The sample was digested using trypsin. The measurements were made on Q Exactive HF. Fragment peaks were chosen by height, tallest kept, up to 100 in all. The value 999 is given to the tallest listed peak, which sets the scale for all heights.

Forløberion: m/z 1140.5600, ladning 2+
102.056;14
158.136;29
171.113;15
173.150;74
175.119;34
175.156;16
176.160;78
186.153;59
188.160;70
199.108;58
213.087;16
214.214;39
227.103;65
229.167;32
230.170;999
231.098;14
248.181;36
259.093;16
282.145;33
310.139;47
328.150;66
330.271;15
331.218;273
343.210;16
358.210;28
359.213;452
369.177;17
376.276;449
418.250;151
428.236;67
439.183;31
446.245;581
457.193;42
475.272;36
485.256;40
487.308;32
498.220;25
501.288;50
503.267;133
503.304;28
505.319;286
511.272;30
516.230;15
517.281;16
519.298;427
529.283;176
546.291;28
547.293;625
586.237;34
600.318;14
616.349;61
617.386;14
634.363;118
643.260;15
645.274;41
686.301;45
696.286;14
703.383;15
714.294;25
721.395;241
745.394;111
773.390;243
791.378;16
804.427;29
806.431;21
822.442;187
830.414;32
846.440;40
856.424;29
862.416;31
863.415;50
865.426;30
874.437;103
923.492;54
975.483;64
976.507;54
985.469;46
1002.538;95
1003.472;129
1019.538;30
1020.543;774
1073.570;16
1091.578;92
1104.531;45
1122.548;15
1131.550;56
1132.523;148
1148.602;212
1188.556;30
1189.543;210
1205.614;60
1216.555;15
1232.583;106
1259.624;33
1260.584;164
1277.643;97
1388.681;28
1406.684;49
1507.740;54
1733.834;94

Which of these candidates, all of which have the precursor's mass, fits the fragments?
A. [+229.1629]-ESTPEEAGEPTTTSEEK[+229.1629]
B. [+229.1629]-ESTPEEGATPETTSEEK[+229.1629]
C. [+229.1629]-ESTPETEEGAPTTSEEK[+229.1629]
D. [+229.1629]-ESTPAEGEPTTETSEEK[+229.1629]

[+229.1629]-ESTPETEEGAPTTSEEK[+229.1629], candidate C.

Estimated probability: 0.99
Fragment assignments: 376.28 y(1) +K[+229.1629], 505.32 y(2) +E, 634.36 y(3) +E, 721.40 y(4) +S, 822.44 y(5) +T, 923.49 y(6) +T, 1020.54 y(7) +P, 1091.58 y(8) +A, 546.29 y(8)++, 1148.60 y(9) +G, 1277.64 y(10) +E, 1406.68 y(11) +E, 1507.74 y(12) +T, 1733.83 y(14) +PE, 359.21 b(1) +[+229.1629]-E, 446.25 b(2) +S, 547.29 b(3) +T, 773.39 b(5) +PE, 874.44 b(6) +T, 1003.47 b(7) +E, 1132.52 b(8) +E, 1189.54 b(9) +G, 1260.58 b(10) +A, 487.31 y(2)-H2O, 616.35 y(3)-H2O, 703.38 y(4)-H2O, 804.43 y(5)-H2O, 1002.54 y(7)-H2O, 1073.57 y(8)-H2O, 1259.62 y(10)-H2O, 1388.68 y(11)-H2O, 428.24 b(2)-H2O, 529.28 b(3)-H2O, 856.42 b(6)-H2O, 985.47 b(7)-H2O, 331.22 a(1), 418.25 a(2), 519.30 a(3), 745.39 a(5), 846.44 a(6), 975.48 a(7), 1104.53 a(8), 1232.58 a(10), 1131.55 prec-H2O++, 171.11 internal TP-CO, 199.11 internal TP, 213.09 internal ET-H2O, 227.10 internal PE, 231.10 internal ET, 259.09 internal EE, 310.14 internal TPE-H2O, 328.15 internal TPE, 457.19 internal PETE, 516.23 internal PTTSE, 586.24 internal PETEE, 643.26 internal PETEEG, 645.27 internal PTTSEE, 102.06 immonium E, 230.17 tag ion